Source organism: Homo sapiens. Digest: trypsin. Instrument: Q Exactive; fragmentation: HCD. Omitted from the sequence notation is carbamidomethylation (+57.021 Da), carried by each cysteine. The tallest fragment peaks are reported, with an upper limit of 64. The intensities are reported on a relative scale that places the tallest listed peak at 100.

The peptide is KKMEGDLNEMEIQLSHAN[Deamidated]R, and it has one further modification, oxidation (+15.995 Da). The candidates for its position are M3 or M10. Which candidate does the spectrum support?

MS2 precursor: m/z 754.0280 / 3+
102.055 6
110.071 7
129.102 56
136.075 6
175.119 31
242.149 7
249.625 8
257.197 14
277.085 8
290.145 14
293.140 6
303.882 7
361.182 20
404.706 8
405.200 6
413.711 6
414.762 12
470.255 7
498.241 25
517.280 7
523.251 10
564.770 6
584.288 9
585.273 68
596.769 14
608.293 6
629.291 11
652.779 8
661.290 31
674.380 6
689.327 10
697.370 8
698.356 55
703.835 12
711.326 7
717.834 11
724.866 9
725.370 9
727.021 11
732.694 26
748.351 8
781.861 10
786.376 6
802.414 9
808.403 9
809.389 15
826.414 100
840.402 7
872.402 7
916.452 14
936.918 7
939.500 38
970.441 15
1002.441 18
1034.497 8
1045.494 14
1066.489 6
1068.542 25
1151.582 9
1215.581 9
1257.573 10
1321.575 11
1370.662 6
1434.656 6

M10 fits b6 at 689.327, b8 at 916.452 and b9 at 1045.494; the alternative, M3, fails to. The peptide is KKMEGDLNEM[Oxidation]EIQLSHAN[Deamidated]R; the site is M10.

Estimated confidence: 99%
Ions assigned: 175.119: y1 | 290.145: y2 | 361.182: y3 | 498.241: y4 | 249.625: y4^2+ | 585.273: y5 | 293.140: y5^2+ | 698.356: y6 | 826.414: y7 | 413.711: y7^2+ | 939.500: y8 | 470.255: y8^2+ | 1068.542: y9 | 1215.581: y10 | 608.293: y10^2+ | 786.376: y13^2+ | 872.402: y15^2+ | 936.918: y16^2+ | 1002.441: y17^2+ | 1066.489: y18^2+ | 711.326: y18^3+ | 257.197: b2 | 129.102: b2^2+ | 517.280: b4 | 689.327: b6 | 802.414: b7 | 916.452: b8 | 1045.494: b9 | 523.251: b9^2+ | 596.769: b10^2+ | 1321.575: b11 | 661.290: b11^2+ | 1434.656: b12 | 717.834: b12^2+ | 781.861: b13^2+ | 808.403: y7-H2O | 809.389: y7-NH3 | 404.706: y7-H2O^2+ | 405.200: y7-NH3^2+ | 1151.582: y10-CH4SO | 840.402: y15-CH4SO^2+ | 970.441: y17-CH4SO^2+ | 1034.497: y18-CH4SO^2+ | 1257.573: b11-CH4SO | 652.779: b11-NH3^2+ | 1370.662: b12-CH4SO | 732.694: prec-CH4SO^3+ | 748.351: prec-NH3^3+ | 242.149: int. IQ | 277.085: int. EM[Oxidation] | 102.055: Imm-E | 110.071: Imm-H